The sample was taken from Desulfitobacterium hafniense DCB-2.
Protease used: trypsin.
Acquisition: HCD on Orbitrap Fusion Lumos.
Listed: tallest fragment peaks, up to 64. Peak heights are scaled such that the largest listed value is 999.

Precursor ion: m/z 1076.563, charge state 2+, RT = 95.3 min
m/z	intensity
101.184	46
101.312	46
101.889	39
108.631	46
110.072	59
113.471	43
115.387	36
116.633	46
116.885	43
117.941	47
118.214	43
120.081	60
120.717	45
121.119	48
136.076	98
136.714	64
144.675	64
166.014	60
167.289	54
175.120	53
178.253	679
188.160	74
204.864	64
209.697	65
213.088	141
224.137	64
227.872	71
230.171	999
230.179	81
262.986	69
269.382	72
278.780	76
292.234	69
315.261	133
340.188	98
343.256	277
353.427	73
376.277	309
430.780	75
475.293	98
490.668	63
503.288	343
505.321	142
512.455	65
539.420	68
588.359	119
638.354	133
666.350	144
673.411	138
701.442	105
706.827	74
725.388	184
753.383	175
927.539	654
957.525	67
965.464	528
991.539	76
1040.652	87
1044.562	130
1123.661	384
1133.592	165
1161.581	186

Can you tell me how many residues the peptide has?
14 residues.

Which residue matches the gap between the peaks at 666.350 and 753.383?
The two peaks differ by 87.033; this matches serine (S), residue mass 87.032.

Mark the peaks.
* 376.277 = y1 +K(tmt)
* 505.321 = y2 +E
* 991.539 = y6
* 343.256 = b1 +(tmt)-L
* 503.288 = b2 +C(cam)
* 666.350 = b3 +Y
* 753.383 = b4 +S
* 965.464 = b6 +PD
* 1161.581 = b8 +PV
* 588.359 = y3-CH4SO
* 701.442 = y4-CH4SO
* 927.539 = y6-CH4SO
* 1123.661 = y8-CH4SO
* 315.261 = a1
* 475.293 = a2
* 638.354 = a3
* 725.388 = a4
* 1133.592 = a8
* 1044.562 = parent-CH4SO++
* 340.188 = int PEL
* 136.076 = immonium Y
* 230.171 = intact tag

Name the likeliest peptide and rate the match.
(tmt)-LC(cam)YSPDPVPELM(ox)EK(tmt) (near certain, 99%)

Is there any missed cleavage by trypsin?
None were missed.

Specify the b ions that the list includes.
b1, b2, b3, b4, b6 and b8.

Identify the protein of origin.
Flavin-dependent thymidylate synthase (thyX, B8G1U4), residues 22 to 35.

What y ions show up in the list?
y1, y2 and y6.